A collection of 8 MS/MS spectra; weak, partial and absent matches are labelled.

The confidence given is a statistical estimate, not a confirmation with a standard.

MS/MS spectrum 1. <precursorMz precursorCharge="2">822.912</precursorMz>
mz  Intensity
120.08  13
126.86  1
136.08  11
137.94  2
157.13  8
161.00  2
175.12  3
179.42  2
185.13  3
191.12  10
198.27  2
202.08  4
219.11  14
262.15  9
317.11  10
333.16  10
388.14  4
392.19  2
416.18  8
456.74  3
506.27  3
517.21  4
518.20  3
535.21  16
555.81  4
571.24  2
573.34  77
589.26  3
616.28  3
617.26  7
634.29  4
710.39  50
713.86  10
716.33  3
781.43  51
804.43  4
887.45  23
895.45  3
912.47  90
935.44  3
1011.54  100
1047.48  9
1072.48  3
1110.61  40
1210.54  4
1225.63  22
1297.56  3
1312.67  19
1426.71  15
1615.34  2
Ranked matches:
  FANSDVVMAHPTISR (confidence 0.99)
Elemental formula: C71H113N21O22S
Explained intensity: 87%
Organism: Trichoplusia ni
Marked peaks: [(1011.54, "y9"), (912.47, "y8"), (573.34, "y5"), (781.43, "y7"), (710.39, "y6"), (1110.61, "y10"), (1225.63, "y11"), (1312.67, "y12"), (535.21, "b5"), (1426.71, "y13"), (219.11, "b2"), (120.08, "Imm-F"), (191.12, "a2"), (317.11, "internal NSD"), (333.16, "b3"), (713.86, "y13(2+)"), (262.15, "y2"), (617.26, "b6-NH3"), (202.08, "internal NS"), (388.14, "internal ANSD"), (555.81, "y10(2+)"), (517.21, "b5-H2O"), (634.29, "b6"), (1072.48, "b10"), (456.74, "y8(2+)"), (935.44, "b9"), (616.28, "b6-H2O"), (716.33, "b7-NH3"), (175.12, "y1"), (895.45, "y8-NH3"), (506.27, "y9(2+)")]

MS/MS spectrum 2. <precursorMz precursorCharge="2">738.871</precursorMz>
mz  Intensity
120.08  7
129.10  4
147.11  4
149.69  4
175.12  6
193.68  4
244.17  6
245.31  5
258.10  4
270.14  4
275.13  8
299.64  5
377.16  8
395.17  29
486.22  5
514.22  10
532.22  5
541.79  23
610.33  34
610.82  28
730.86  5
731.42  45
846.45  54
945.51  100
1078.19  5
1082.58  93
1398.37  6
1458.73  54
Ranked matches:
  EQHHVDLGSWLR (confidence 0.99)
Elemental formula: C65H97N21O19
Explained intensity: 73%
Organism: Trichoplusia ni
Marked peaks: [(945.51, "y8"), (1082.58, "y9"), (846.45, "y7"), (731.42, "y6"), (610.33, "y10(2+)"), (395.17, "b3"), (541.79, "y9(2+)"), (514.22, "b4-H2O"), (275.13, "internal HH"), (377.16, "b3-H2O"), (175.12, "y1"), (532.22, "b4")]

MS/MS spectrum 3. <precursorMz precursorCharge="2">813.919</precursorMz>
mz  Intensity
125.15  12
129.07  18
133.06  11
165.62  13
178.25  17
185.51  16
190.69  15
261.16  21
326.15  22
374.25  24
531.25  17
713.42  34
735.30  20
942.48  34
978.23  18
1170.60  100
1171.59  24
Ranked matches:
  AGQSIDLDNPELLNK (confidence 0.90)
Elemental formula: C69H115N19O26
Explained intensity: 61%
Organism: Trichoplusia ni
Marked peaks: [(1170.60, "y10"), (942.48, "y8"), (713.42, "y6"), (374.25, "y3"), (326.15, "b4-H2O"), (261.16, "y2"), (129.07, "b2")]

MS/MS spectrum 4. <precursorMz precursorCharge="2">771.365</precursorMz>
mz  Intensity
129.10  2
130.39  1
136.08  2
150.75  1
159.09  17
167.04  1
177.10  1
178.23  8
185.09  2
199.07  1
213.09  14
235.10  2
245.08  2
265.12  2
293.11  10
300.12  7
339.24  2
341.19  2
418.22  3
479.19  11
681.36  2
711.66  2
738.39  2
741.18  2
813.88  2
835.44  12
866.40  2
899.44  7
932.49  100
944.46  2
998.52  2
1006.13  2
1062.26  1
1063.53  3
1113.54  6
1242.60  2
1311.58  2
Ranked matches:
  YEWMPPGPPSPQR (confidence 0.99)
Elemental formula: C71H100N18O19S
Explained intensity: 69%
Marked peaks: [(932.49, "y9"), (159.09, "Imm-W"), (835.44, "y8"), (479.19, "b3"), (293.11, "b2"), (1063.53, "y10"), (418.22, "y8(2+)"), (681.36, "y6"), (265.12, "a2"), (341.19, "y6(2+)"), (136.08, "Imm-Y"), (738.39, "y7"), (185.09, "internal PS")]

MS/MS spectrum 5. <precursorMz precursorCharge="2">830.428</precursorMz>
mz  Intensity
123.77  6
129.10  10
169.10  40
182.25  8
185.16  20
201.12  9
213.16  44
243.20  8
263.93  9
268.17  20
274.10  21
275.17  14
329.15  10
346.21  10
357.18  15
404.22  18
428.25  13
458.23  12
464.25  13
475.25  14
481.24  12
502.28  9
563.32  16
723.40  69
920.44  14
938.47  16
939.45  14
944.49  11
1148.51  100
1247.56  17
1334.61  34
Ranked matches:
  VLLSVGGDVDTEEAQK (confidence 0.90)
Elemental formula: C70H118N18O28
Explained intensity: 58%
Organism: Trichoplusia ni
Marked peaks: [(1148.51, "y11"), (723.40, "b8-H2O"), (213.16, "b2"), (1334.61, "y13"), (185.16, "a2"), (1247.56, "y12"), (475.25, "y4"), (275.17, "y2"), (458.23, "y4-NH3"), (129.10, "y1-H2O"), (329.15, "internal EAQ"), (346.21, "y3"), (201.12, "internal LS")]

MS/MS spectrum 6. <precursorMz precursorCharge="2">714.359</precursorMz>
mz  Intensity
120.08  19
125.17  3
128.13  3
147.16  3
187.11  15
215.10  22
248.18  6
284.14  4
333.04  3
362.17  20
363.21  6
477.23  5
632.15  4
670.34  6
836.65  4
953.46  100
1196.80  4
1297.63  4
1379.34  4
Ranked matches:
  DVFLPWYNAFR (confidence 0.90)
Elemental formula: C71H94N16O16
Explained intensity: 82%
Marked peaks: [(953.46, "y7"), (215.10, "b2"), (362.17, "b3"), (120.08, "Imm-F"), (187.11, "a2"), (670.34, "y5"), (477.23, "y7(2+)"), (284.14, "internal PW")]

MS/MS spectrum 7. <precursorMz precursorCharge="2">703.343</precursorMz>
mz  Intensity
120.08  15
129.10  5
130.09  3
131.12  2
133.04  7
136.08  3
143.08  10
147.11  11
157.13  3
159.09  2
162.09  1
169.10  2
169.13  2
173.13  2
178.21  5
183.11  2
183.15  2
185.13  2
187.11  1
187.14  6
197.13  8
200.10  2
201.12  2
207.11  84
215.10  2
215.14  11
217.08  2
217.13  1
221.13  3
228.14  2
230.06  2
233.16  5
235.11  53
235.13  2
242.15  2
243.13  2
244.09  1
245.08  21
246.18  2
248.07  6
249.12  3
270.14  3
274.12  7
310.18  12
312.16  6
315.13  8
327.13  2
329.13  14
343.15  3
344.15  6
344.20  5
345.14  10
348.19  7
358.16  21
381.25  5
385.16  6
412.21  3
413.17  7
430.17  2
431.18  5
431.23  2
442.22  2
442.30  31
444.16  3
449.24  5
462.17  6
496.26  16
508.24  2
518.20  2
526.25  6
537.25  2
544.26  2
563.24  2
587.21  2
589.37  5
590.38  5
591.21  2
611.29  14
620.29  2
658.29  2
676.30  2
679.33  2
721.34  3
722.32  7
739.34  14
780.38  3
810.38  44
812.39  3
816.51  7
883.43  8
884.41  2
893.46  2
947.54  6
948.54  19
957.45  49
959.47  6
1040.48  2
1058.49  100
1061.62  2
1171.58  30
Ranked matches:
  SFITFAQDWYK (confidence 0.99)
Elemental formula: C69H92N14O18
Explained intensity: 61%
Organism: Trichoplusia ni
Marked peaks: [(1058.49, "y8"), (207.11, "a2"), (235.11, "b2"), (957.45, "y7"), (810.38, "y6"), (1171.58, "y9"), (496.26, "y3"), (120.08, "Imm-F"), (611.29, "y4"), (739.34, "y5"), (310.18, "y2"), (147.11, "y1"), (215.14, "internal IT"), (315.13, "internal AQD"), (197.13, "internal IT-H2O"), (722.32, "y5-NH3"), (348.19, "b3"), (187.14, "internal IT-CO"), (449.24, "b4"), (129.10, "y1-H2O"), (221.13, "internal TF-CO"), (136.08, "Imm-Y"), (130.09, "y1-NH3"), (249.12, "internal TF"), (721.34, "y5-H2O"), (431.23, "b4-H2O"), (430.17, "internal QDW"), (200.10, "internal AQ"), (159.09, "Imm-W"), (1040.48, "y8-H2O"), (244.09, "internal QD")]

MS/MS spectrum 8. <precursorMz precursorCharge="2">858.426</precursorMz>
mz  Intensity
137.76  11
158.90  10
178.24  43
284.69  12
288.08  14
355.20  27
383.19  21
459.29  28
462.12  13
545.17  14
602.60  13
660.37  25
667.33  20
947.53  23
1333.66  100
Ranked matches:
  DGPITFEDFMKFLR (confidence 0.60)
Marked peaks: [(1333.66, "y10"), (355.20, "a4"), (383.19, "b4"), (667.33, "y10(2+)")]

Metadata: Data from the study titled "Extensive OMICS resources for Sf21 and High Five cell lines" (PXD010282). Species listed for the study: Spodoptera frugiperda and Trichoplusia ni. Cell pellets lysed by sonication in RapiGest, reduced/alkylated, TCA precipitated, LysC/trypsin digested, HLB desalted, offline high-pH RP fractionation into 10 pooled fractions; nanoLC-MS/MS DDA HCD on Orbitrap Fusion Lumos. The digest was prepared with trypsin. Fragment peaks have been charge-reduced to 1+ wherever their charge could be determined.